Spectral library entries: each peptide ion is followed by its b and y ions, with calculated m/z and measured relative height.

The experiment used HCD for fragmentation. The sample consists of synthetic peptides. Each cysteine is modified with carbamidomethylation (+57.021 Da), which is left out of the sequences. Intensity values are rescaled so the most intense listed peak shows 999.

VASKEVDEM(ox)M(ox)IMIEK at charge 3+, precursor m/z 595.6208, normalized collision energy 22
[
m/z 147.1128; rel 96; assignment y_1
m/z 171.1128; rel 238; assignment b_2
m/z 258.1448; rel 45; assignment b_3
m/z 276.1554; rel 142; assignment y_2
m/z 389.2395; rel 102; assignment y_3
m/z 390.7033; rel 23; assignment y_6²⁺
m/z 429.7138; rel 14; assignment b_8²⁺
m/z 464.2210; rel 129; assignment y_7²⁺
m/z 503.2315; rel 132; assignment b_9²⁺
m/z 515.2824; rel 72; assignment b_5
m/z 520.2800; rel 171; assignment y_4
m/z 528.7423; rel 112; assignment y_8²⁺
m/z 576.7492; rel 171; assignment b_10²⁺
m/z 614.3508; rel 56; assignment b_6
m/z 633.3640; rel 130; assignment y_5
m/z 698.8115; rel 81; assignment b_12²⁺
m/z 729.3777; rel 85; assignment b_7
m/z 755.3535; rel 47; assignment b_13²⁺
m/z 764.3588; rel 54; assignment y_12²⁺
m/z 780.3994; rel 146; assignment y_6
m/z 807.8748; rel 999; assignment y_13²⁺
m/z 819.8748; rel 21; assignment b_14²⁺
m/z 843.3934; rel 514; assignment y_14²⁺
m/z 858.4203; rel 68; assignment b_8
m/z 927.4348; rel 24; assignment y_7
m/z 1005.4557; rel 41; assignment b_9
m/z 1056.4774; rel 15; assignment y_8
m/z 1152.4911; rel 18; assignment b_10
]

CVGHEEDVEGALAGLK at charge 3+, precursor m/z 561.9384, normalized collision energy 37
[
m/z 147.1128; rel 353; assignment y_1
m/z 260.1064; rel 76; assignment b_2
m/z 260.1969; rel 176; assignment y_2
m/z 292.1183; rel 24; assignment b_5²⁺
m/z 317.2183; rel 400; assignment y_3
m/z 356.6396; rel 84; assignment b_6²⁺
m/z 388.2554; rel 551; assignment y_4
m/z 414.1530; rel 340; assignment b_7²⁺
m/z 454.1867; rel 193; assignment b_4
m/z 501.3395; rel 305; assignment y_5
m/z 572.3766; rel 124; assignment y_6
m/z 583.2293; rel 193; assignment b_5
m/z 592.2379; rel 25; assignment b_11²⁺
m/z 629.3981; rel 839; assignment y_7
m/z 712.2719; rel 119; assignment b_6
m/z 758.4407; rel 470; assignment y_8
m/z 827.2988; rel 999; assignment b_7
m/z 857.5091; rel 28; assignment y_9
m/z 926.3672; rel 198; assignment b_8
m/z 972.5360; rel 27; assignment y_10
]

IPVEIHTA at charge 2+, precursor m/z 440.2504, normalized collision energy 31
[
m/z 191.1026; rel 235; assignment y_2
m/z 211.1441; rel 67; assignment b_2
m/z 328.1616; rel 384; assignment y_3
m/z 345.2027; rel 27; assignment b_6²⁺
m/z 383.7083; rel 999; assignment y_7²⁺
m/z 439.2551; rel 182; assignment b_4
m/z 441.2456; rel 138; assignment y_4
m/z 570.2882; rel 365; assignment y_5
m/z 669.3566; rel 442; assignment y_6
m/z 766.4094; rel 316; assignment y_7
]

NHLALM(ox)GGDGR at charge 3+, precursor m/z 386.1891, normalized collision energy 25
[
m/z 175.1190; rel 42; assignment y_1
m/z 202.5981; rel 13; assignment y_4²⁺
m/z 231.1088; rel 13; assignment y_5²⁺
m/z 232.1404; rel 455; assignment y_2
m/z 252.1091; rel 238; assignment b_2
m/z 275.1608; rel 18; assignment b_5²⁺
m/z 304.6265; rel 86; assignment y_6²⁺
m/z 347.1674; rel 121; assignment y_3
m/z 348.6785; rel 37; assignment b_6²⁺
m/z 361.1685; rel 18; assignment y_7²⁺
m/z 365.1932; rel 415; assignment b_3
m/z 404.1888; rel 125; assignment y_4
m/z 436.2303; rel 665; assignment b_4
m/z 461.2103; rel 999; assignment y_5
m/z 549.3143; rel 696; assignment b_5
m/z 608.2457; rel 146; assignment y_6
m/z 696.3497; rel 13; assignment b_6
]

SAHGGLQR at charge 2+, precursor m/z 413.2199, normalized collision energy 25
[
m/z 159.0764; rel 15; assignment b_2
m/z 175.1190; rel 95; assignment y_1
m/z 296.1353; rel 109; assignment b_3
m/z 334.1854; rel 999; assignment y_6²⁺
m/z 353.1568; rel 14; assignment b_4
m/z 369.7039; rel 95; assignment y_7²⁺
m/z 473.2831; rel 56; assignment y_4
m/z 530.3045; rel 433; assignment y_5
m/z 651.3209; rel 15; assignment b_7
m/z 667.3634; rel 78; assignment y_6
]

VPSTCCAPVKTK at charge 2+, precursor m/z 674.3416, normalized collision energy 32
[
m/z 147.1128; rel 67; assignment y_1
m/z 197.1284; rel 112; assignment b_2
m/z 248.1605; rel 201; assignment y_2
m/z 284.1605; rel 35; assignment b_3
m/z 376.2554; rel 101; assignment y_3
m/z 385.2082; rel 17; assignment b_4
m/z 475.3239; rel 5; assignment y_4
m/z 482.2411; rel 32; assignment y_8²⁺
m/z 532.7650; rel 71; assignment y_9²⁺
m/z 545.2388; rel 16; assignment b_5
m/z 572.3766; rel 157; assignment y_5
m/z 576.2810; rel 102; assignment y_10²⁺
m/z 601.2888; rel 24; assignment b_11²⁺
m/z 624.8074; rel 999; assignment y_11²⁺
m/z 643.4138; rel 69; assignment y_6
m/z 705.2695; rel 18; assignment b_6
m/z 776.3066; rel 79; assignment b_7
m/z 803.4444; rel 95; assignment y_7
m/z 873.3593; rel 47; assignment b_8
m/z 963.4750; rel 115; assignment y_8
m/z 972.4277; rel 69; assignment b_9
m/z 1064.5227; rel 121; assignment y_9
m/z 1100.5227; rel 25; assignment b_10
m/z 1151.5547; rel 262; assignment y_10
m/z 1201.5704; rel 10; assignment b_11
m/z 1248.6075; rel 55; assignment y_11
]

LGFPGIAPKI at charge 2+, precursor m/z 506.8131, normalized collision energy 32
[
m/z 132.1019; rel 196; assignment y_1
m/z 171.1128; rel 202; assignment b_2
m/z 260.1969; rel 137; assignment y_2
m/z 318.1812; rel 85; assignment b_3
m/z 348.2262; rel 914; assignment y_7²⁺
m/z 357.2496; rel 883; assignment y_3
m/z 415.2340; rel 23; assignment b_4
m/z 421.7604; rel 112; assignment y_8²⁺
m/z 428.2867; rel 293; assignment y_4
m/z 472.2554; rel 29; assignment b_5
m/z 541.3708; rel 53; assignment y_5
m/z 585.3395; rel 16; assignment b_6
m/z 598.3923; rel 249; assignment y_6
m/z 656.3766; rel 9; assignment b_7
m/z 695.4450; rel 999; assignment y_7
m/z 842.5134; rel 55; assignment y_8
m/z 899.5349; rel 192; assignment y_9
]

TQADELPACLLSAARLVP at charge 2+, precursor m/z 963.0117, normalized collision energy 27
[
m/z 116.0706; rel 14; assignment y_1
m/z 215.1390; rel 30; assignment y_2
m/z 230.1135; rel 219; assignment b_2
m/z 301.1506; rel 99; assignment b_3
m/z 416.1776; rel 74; assignment b_4
m/z 484.3242; rel 37; assignment y_4
m/z 545.2202; rel 149; assignment b_5
m/z 555.3613; rel 30; assignment y_5
m/z 626.3984; rel 56; assignment y_6
m/z 658.3043; rel 335; assignment b_6
m/z 713.4304; rel 106; assignment y_7
m/z 755.3570; rel 12; assignment b_7
m/z 799.4037; rel 84; assignment b_15²⁺
m/z 826.3941; rel 13; assignment b_8
m/z 826.5145; rel 35; assignment y_8
m/z 855.9458; rel 138; assignment b_16²⁺
m/z 905.4800; rel 222; assignment b_17²⁺
m/z 939.5986; rel 36; assignment y_9
m/z 986.4247; rel 11; assignment b_9
m/z 1099.6293; rel 42; assignment y_10
m/z 1170.6664; rel 32; assignment y_11
m/z 1212.5929; rel 30; assignment b_11
m/z 1267.7191; rel 999; assignment y_12
m/z 1380.8032; rel 105; assignment y_13
m/z 1509.8457; rel 36; assignment y_14
m/z 1624.8727; rel 32; assignment y_15
]

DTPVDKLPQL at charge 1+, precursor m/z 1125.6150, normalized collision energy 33
[
m/z 217.0819; rel 23; assignment b_2
m/z 260.1605; rel 28; assignment y_2
m/z 314.1347; rel 95; assignment b_3
m/z 357.2133; rel 394; assignment y_3
m/z 413.2031; rel 190; assignment b_4
m/z 470.2973; rel 88; assignment y_4
m/z 528.2300; rel 119; assignment b_5
m/z 598.3923; rel 49; assignment y_5
m/z 656.3250; rel 125; assignment b_6
m/z 713.4192; rel 26; assignment y_6
m/z 769.4091; rel 999; assignment b_7
m/z 866.4618; rel 21; assignment b_8
m/z 909.5404; rel 33; assignment y_8
m/z 994.5204; rel 16; assignment b_9
m/z 1010.5881; rel 11; assignment y_9
]

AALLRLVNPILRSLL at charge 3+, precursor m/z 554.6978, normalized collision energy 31
[
m/z 132.1019; rel 81; assignment y_1
m/z 143.0815; rel 204; assignment b_2
m/z 245.1860; rel 16; assignment y_2
m/z 256.1656; rel 93; assignment b_3
m/z 263.1790; rel 32; assignment b_5²⁺
m/z 319.7210; rel 47; assignment b_6²⁺
m/z 369.2496; rel 29; assignment b_4
m/z 369.2552; rel 29; assignment b_7²⁺
m/z 406.2737; rel 599; assignment y_7²⁺
m/z 426.2767; rel 127; assignment b_8²⁺
m/z 463.2951; rel 41; assignment y_8²⁺
m/z 474.8031; rel 73; assignment b_9²⁺
m/z 488.3191; rel 99; assignment y_4
m/z 525.3508; rel 101; assignment b_5
m/z 601.4032; rel 999; assignment y_5
m/z 638.4348; rel 215; assignment b_6
m/z 647.4219; rel 164; assignment y_11²⁺
m/z 665.9377; rel 23; assignment b_12²⁺
m/z 703.9639; rel 459; assignment y_12²⁺
m/z 714.4872; rel 212; assignment y_6
m/z 737.5032; rel 258; assignment b_7
m/z 760.5060; rel 834; assignment y_13²⁺
m/z 765.9958; rel 77; assignment b_14²⁺
m/z 796.0245; rel 144; assignment y_14²⁺
m/z 811.5400; rel 616; assignment y_7
m/z 851.5461; rel 653; assignment b_8
m/z 925.5829; rel 147; assignment y_8
]